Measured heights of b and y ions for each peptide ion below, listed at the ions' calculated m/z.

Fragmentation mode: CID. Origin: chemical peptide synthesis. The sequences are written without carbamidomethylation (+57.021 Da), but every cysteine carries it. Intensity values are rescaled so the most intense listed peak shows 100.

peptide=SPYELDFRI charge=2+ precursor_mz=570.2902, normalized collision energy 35
185.0921	6 = b2
288.2030	5 = y2
332.1949	1 = y5^2
348.1554	12 = b3
396.7162	1 = y6^2
435.2714	100 = y3
477.1980	28 = b4
478.2478	38 = y7^2
504.7429	65 = b8^2
526.7742	44 = y8^2
550.2984	44 = y4
590.2820	12 = b5
663.3824	74 = y5
705.3090	45 = b6
792.4250	42 = y6
852.3774	2 = b7
955.4883	31 = y7
1008.4785	3 = b8
1052.5411	1 = y8

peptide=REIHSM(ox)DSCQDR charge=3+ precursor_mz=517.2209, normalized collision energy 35
175.1190	21 = y1
268.6506	26 = b4^2
286.1510	20 = b2
289.6212	11 = y4^2
290.1459	6 = y2
312.1666	19 = b5^2
333.1372	1 = y5^2
399.2350	15 = b3
418.2045	17 = y3
443.1978	13 = b7^2
486.7138	19 = b8^2
507.6844	100 = y8^2
536.2939	63 = b4
576.2139	1 = y9^2
578.2351	1 = y4
623.3260	2 = b5
630.7584	8 = b10^2
632.7559	18 = y10^2
665.2672	29 = y5
688.2719	27 = b11^2
697.2772	6 = y11^2
780.2941	41 = y6
885.3883	2 = b7
927.3295	7 = y7
1014.3615	6 = y8
1132.4510	6 = b9

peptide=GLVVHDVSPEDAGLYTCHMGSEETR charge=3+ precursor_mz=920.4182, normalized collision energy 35
270.1812	4 = b3
276.1666	6 = y2
360.7056	1 = b7^2
369.2496	4 = b4
405.1765	3 = y7^2
405.2092	3 = y3
473.7060	4 = y8^2
506.3085	14 = b5
517.2693	1 = b10^2
534.2518	4 = y4
553.7213	4 = y9^2
604.2452	8 = y10^2
610.3013	1 = b12^2
621.2839	26 = y5
621.3355	26 = b6
638.8120	4 = b13^2
678.3053	27 = y6
685.7768	15 = y11^2
695.3541	5 = b14^2
720.4039	28 = b7
742.3188	3 = y12^2
770.8296	8 = y13^2
776.8857	1 = b15^2
806.3481	46 = y14^2
807.4359	26 = b8
809.3458	21 = y7
827.4096	1 = b16^2
863.8616	24 = y15^2
904.4887	2 = b9
907.4249	1 = b17^2
928.3829	3 = y16^2
946.4047	18 = y8
975.9543	15 = b18^2
976.9093	60 = y17^2
1020.4253	94 = y18^2
1033.5312	3 = b10
1041.4746	14 = b19^2
1069.9595	55 = y19^2
1069.9854	55 = b20^2
1106.4353	13 = y9
1127.4730	100 = y20^2
1148.5582	15 = b11
1178.0226	1 = b22^2
1207.4830	24 = y10
1219.5953	5 = b12
1242.5439	31 = b23^2
1245.5366	19 = y22^2
1276.6168	8 = b13
1293.0677	4 = b24^2
1351.6129	1 = y24^2
1370.5464	12 = y11
1389.7009	9 = b14
1483.6304	3 = y12
1540.6519	3 = y13
1552.7642	3 = b15
1611.6890	6 = y14
1653.8119	1 = b16
1726.7159	1 = y15
1813.8425	1 = b17
1950.9015	1 = b18
1952.8113	1 = y17

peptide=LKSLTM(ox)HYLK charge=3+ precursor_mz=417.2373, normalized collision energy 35
147.1128	3 = y1
165.1128	1 = b3^2
212.1337	1 = y3^2
242.1863	11 = b2
260.1969	3 = y2
272.1787	1 = b5^2
280.6632	3 = y4^2
329.2183	3 = b3
345.6964	2 = b6^2
404.7047	13 = y6^2
423.2602	3 = y3
442.3024	1 = b4
461.2468	6 = y7^2
495.7575	20 = b8^2
504.7628	100 = y8^2
543.3501	4 = b5
552.2995	13 = b9^2
560.3191	9 = y4
568.8102	37 = y9^2
690.3855	1 = b6
707.3545	2 = y5
808.4022	4 = y6
827.4444	1 = b7
921.4863	1 = y7
990.5077	1 = b8
1008.5182	1 = y8